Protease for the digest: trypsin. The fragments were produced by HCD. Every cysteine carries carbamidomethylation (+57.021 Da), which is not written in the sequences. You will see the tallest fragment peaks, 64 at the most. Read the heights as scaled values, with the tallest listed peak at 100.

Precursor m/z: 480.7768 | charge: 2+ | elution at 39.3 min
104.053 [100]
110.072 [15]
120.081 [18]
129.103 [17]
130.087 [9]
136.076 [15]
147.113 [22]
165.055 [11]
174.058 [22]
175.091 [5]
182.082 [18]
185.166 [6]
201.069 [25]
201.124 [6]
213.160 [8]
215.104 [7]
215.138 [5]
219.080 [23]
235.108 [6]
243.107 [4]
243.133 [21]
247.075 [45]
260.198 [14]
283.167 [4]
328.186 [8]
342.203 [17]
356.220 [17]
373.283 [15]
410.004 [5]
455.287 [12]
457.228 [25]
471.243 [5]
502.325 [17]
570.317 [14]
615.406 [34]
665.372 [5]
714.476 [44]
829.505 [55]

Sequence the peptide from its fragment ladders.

Precursor m/z 480.7768 at 2+ works out to 959.539 Da neutral mass.

From a start of water plus a proton (19.018), the y ions read from the C-terminal end:
y1 147.113: +128.095 = K
y2 260.198: +113.085 = L/I
y3 373.283: +113.085 = L/I
y4 502.325: +129.042 = E
y5 615.406: +113.081 = L/I
y6 714.476: +99.070 = V
y7 829.505: +115.029 = D
From the end of the y ladder to the whole peptide (MH+): 131.04 = M

Result: MDVLELLK, 959.536 Da (calculated). Note that the steps do not separate L from I.

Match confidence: 99%
Fragment ions:
y(1) 147.113
y(2) 260.198
y(3) 373.283
y(4) 502.325
y(5) 615.406
y(6) 714.476
y(7) 829.505
b(2) 247.075
y(1)-H2O 129.103
y(1)-NH3 130.087
a(2) 219.080
internal VL-CO 185.166
internal VL 213.160
internal DV 215.104
internal LE-CO 215.138
internal LE 243.133
internal DVL 328.186
internal VLE 342.203
internal LEL 356.220
internal VLEL 455.287
internal DVLE 457.228
M immonium 104.053